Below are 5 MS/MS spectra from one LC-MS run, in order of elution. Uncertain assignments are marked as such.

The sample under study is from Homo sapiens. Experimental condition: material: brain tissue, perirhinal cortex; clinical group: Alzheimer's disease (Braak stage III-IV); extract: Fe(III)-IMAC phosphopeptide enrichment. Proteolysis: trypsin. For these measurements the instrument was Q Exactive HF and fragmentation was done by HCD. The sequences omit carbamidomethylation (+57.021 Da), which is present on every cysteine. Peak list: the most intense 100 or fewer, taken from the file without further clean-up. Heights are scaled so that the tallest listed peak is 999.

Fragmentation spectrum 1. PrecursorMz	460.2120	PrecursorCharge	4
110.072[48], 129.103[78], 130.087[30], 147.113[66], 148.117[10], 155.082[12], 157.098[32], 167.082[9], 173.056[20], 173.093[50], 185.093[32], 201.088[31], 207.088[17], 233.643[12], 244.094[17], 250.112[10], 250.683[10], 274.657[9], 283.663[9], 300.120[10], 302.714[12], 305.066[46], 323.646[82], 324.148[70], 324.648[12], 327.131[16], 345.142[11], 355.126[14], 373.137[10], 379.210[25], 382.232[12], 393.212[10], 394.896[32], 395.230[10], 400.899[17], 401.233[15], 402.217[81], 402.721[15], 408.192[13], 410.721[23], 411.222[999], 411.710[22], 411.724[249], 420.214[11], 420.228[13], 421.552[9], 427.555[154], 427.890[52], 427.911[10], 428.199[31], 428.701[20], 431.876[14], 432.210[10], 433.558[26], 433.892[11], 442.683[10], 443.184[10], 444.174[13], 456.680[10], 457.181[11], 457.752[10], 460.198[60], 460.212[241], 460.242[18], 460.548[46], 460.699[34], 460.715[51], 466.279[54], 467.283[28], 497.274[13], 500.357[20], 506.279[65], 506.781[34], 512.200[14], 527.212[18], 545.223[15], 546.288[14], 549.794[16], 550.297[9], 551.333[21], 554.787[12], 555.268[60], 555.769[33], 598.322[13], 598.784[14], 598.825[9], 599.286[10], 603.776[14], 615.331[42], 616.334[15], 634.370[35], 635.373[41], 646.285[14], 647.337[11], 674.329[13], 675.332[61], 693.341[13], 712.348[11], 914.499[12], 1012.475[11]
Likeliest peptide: not identified

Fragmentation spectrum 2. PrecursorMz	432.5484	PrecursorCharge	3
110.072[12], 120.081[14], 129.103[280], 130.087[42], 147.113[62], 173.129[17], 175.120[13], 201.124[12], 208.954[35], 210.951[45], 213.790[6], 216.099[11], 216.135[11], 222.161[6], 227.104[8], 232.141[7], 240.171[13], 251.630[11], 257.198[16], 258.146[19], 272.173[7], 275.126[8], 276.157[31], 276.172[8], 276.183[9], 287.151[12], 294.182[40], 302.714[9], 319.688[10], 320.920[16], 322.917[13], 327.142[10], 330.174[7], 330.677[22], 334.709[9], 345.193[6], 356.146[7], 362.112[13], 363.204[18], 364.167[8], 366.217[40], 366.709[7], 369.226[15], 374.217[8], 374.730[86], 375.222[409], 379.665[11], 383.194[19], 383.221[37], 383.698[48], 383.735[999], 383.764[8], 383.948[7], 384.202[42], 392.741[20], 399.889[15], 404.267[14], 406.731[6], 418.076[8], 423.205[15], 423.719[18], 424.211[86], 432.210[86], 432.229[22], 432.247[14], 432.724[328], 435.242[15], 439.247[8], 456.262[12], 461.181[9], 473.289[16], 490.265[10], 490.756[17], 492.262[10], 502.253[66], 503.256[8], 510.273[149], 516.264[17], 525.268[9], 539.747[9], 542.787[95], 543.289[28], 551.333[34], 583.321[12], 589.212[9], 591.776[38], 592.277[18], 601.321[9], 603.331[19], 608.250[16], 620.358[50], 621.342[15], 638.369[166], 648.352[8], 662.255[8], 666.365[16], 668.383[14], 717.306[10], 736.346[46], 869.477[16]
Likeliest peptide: ISQGT(ph)KVPEEK [90%]
Monoisotopic mass: 1294.6170 Da
Error: +4.9 ppm
Source protein: Protein kinase C beta type (PRKCB, P05771)
Taxon: Homo sapiens
What each peak is:
y1: 147.11
y2: 276.16
y4: 502.25
y4²⁺: 251.63
y5: 601.32
y10²⁺: 591.78
b2: 201.12
y1-H2O: 129.10
y1-NH3: 130.09
y2-H2O: 258.15
y7-H3PO4²⁺: 406.73
y8-H3PO4: 869.48
y8-H3PO4²⁺: 435.24
y9-NH3²⁺: 539.75
y10-H3PO4²⁺: 542.79
a2: 173.13
p-H3PO4³⁺: 399.89
y4 isotope: 503.26
y10-H3PO4²⁺ isotope: 543.29
y10²⁺ isotope: 592.28

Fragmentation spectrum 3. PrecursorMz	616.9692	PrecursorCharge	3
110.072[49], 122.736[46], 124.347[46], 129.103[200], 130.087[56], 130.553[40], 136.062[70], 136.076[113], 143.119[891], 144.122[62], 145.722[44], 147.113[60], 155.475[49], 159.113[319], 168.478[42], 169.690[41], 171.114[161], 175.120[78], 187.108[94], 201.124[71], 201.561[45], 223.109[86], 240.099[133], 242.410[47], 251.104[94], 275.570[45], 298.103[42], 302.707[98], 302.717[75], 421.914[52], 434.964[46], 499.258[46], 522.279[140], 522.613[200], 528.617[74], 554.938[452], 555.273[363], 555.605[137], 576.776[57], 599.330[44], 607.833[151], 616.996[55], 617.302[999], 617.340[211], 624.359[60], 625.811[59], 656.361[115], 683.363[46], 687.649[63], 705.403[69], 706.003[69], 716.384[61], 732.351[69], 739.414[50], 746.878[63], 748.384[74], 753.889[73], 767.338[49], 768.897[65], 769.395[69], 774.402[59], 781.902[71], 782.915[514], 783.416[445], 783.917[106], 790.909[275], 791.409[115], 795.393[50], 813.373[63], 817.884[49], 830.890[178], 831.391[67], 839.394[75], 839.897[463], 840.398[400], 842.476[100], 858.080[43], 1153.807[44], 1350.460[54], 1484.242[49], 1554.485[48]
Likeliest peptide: none found

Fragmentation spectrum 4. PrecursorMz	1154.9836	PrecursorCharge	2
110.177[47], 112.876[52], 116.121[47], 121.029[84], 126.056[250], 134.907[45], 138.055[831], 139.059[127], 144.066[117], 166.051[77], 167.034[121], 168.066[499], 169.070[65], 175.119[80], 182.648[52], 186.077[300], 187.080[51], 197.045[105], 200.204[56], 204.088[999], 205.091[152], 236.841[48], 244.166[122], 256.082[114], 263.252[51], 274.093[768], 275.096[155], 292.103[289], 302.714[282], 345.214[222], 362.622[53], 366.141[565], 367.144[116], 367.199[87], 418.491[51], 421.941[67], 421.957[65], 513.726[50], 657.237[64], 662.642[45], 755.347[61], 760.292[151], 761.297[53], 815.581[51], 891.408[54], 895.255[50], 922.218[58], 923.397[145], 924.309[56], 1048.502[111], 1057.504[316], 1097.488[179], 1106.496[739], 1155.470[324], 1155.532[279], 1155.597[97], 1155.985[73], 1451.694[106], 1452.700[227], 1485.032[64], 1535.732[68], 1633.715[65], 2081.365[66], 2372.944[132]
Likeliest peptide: no confident match

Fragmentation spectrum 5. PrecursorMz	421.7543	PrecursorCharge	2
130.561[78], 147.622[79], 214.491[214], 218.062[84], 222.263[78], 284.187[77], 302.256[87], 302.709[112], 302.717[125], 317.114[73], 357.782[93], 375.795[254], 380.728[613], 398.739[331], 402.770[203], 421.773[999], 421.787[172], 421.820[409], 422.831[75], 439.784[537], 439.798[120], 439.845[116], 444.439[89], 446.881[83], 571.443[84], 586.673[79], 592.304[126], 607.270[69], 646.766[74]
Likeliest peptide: unidentified